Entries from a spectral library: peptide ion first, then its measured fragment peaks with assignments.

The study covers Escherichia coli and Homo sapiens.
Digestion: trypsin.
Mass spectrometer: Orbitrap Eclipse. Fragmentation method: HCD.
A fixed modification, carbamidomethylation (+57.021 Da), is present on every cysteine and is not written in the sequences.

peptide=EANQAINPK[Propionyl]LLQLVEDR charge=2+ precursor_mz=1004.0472
129.102 4
140.107 7
175.119 15 y1
181.548 8
183.076 6 b2-H2O
201.123 7 internal-VE-CO
226.082 5
229.118 11 internal-VE
242.150 4 internal-LQ
243.109 16 internal-NQ
282.181 6 internal-PK[Propionyl]
290.146 9 y2
297.119 17 b3-H2O
314.146 22 internal-ANQ
315.129 6 b3
332.157 7
368.157 6
385.183 5 internal-ANQA
395.265 6 internal-PK[Propionyl]L
396.224 5 internal-NPK[Propionyl]
408.151 7
419.189 12 y3
425.178 18 b4-H2O
443.189 10 b4
479.189 5
480.173 6
496.215 21 b5-H2O
497.202 8 b5-NH3
499.299 5
508.350 4 internal-PK[Propionyl]LL
514.226 25 b5
518.257 11 y4
582.289 4
610.286 6 b6-NH3
627.310 8 b6
631.341 11 y5
633.875 6 y10 2+
724.328 4 b7-NH3
743.379 10
759.399 13 y6
812.428 6
827.928 8
828.428 9
872.484 19 y7
899.458 6
900.460 7
921.470 5
984.520 8
985.563 14 y8
1013.541 4
1169.688 6 y9
1249.716 4 y10-NH3
1266.741 100 y10
1363.762 6 y11-NH3
1380.784 79 y11
1391.749 5
1493.867 28 y12
1494.870 31 y12 isotope
1504.840 5
1535.851 7
1564.904 14 y13
1565.907 16 y13 isotope
1654.845 6
1655.849 8
Chance of being right: 90%